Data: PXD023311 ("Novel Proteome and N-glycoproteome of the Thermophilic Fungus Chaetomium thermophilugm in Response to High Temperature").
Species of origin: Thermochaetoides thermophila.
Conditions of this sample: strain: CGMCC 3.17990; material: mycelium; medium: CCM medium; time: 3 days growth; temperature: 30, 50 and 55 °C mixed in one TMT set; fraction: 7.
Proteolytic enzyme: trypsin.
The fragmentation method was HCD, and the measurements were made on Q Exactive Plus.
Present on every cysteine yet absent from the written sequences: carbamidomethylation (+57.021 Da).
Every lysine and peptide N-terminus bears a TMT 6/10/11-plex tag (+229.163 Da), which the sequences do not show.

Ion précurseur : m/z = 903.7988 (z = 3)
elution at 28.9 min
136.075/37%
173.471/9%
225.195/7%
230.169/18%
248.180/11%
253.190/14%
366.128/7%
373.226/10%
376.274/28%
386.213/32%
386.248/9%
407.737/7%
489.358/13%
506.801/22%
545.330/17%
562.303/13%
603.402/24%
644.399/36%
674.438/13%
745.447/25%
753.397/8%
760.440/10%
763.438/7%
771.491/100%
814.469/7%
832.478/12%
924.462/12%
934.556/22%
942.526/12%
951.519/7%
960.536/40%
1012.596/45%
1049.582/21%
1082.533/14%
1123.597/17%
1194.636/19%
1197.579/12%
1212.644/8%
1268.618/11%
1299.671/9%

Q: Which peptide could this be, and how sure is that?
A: MLAVTSQYASESYDYPANLK
Conf.: firm, 99%

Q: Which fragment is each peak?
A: imm. Y at 136.075, cleaved tag at 230.169, int SYD at 366.128, y1 at 376.274, y5^2 at 386.248, y2 at 489.358, b3 at 545.330, y3 at 603.402, b4 at 644.399, y4 at 674.438, b5 at 745.447, y5 at 771.491, b6-H2O at 814.469, b6 at 832.478, y6 at 934.556, b7-H2O at 942.526, b7 at 960.536, y7 at 1049.582, b8 at 1123.597, b9 at 1194.636, y8 at 1212.644, y9 at 1299.671

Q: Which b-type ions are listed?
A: b3, b4, b5, b6, b7, b8 and b9.

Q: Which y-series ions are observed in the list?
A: y1, y2, y3, y4, y5, y6, y7, y8 and y9.